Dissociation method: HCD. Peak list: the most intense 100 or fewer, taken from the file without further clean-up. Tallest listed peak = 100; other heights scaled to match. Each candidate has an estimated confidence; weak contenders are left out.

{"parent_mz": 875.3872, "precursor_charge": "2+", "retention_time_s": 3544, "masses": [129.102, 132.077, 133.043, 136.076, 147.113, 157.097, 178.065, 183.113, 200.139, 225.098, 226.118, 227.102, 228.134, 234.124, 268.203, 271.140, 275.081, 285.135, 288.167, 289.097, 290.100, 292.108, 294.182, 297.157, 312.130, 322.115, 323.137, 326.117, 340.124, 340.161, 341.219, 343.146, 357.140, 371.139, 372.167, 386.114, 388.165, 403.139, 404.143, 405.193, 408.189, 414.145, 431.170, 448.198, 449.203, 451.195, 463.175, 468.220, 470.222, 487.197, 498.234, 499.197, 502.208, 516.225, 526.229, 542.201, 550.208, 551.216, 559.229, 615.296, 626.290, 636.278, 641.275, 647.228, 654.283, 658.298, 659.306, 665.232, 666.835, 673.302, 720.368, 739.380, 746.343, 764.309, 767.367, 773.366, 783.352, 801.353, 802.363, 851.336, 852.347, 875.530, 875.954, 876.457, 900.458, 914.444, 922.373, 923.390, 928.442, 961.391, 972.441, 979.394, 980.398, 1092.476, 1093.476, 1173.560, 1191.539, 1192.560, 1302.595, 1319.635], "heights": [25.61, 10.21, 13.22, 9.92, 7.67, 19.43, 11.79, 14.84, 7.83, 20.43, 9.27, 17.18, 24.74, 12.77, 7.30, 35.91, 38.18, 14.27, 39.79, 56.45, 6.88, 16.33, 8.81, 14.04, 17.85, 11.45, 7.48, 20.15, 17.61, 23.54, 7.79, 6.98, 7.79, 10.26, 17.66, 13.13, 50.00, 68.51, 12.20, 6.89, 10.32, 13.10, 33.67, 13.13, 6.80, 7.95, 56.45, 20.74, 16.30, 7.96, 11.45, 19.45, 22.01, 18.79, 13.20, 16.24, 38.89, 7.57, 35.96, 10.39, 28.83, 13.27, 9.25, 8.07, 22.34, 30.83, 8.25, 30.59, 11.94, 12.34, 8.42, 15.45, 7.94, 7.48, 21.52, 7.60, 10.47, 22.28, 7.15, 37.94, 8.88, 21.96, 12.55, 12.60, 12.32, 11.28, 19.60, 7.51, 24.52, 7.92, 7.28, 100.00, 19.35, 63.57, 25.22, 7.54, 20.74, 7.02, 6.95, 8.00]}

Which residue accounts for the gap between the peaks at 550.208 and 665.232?
Here the gap is 115.024, a match for aspartate (D) with its residue mass of 115.027.

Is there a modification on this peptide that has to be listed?
Yes. To be listed: carbamylation on the N-terminus, carbamidomethylation on C3 and carbamidomethylation on C15.

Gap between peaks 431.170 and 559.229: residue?
The difference is 128.059, which corresponds to glutamine (Q), residue mass 128.059.

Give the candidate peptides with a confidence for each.
[Carbamyl]-LNC[Carbamidomethyl]QVIGASVDSHFC[Carbamidomethyl] (prob. 99%)

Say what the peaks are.
y(2) +FC[Carbamidomethyl]	326.117
y(3) +H	463.175
y(4) +S	550.208
y(5) +D	665.232
y(6) +V	764.309
y(7) +S	851.336
y(8) +A	922.373
y(9) +G	979.394
y(10) +I	1092.476
y(11) +V	1191.539
b(1) +[Carbamyl]-L	157.097
b(2) +N	271.140
b(3) +C[Carbamidomethyl]	431.170
b(4) +Q	559.229
b(5) +V	658.298
y(5)-H2O	647.228
y(9)-H2O	961.391
b(3)-NH3	414.145
b(4)-NH3	542.201
b(5)-NH3	641.275
a(1)	129.102
internal DSH-H2O	322.115
internal DSH	340.124
internal QVI	341.219
internal SHF	372.167
internal C[Carbamidomethyl]QV	388.165
internal NC[Carbamidomethyl]Q	403.139
internal DSHF	487.197
internal NC[Carbamidomethyl]QV	502.208
imm C(cam)	133.043
internal NC[Carbamidomethyl]Q M+1	404.143
y(4) M+1	551.216
b(5) M+1	659.306
y(7) M+1	852.347
y(9) M+1	980.398
y(10) M+1	1093.476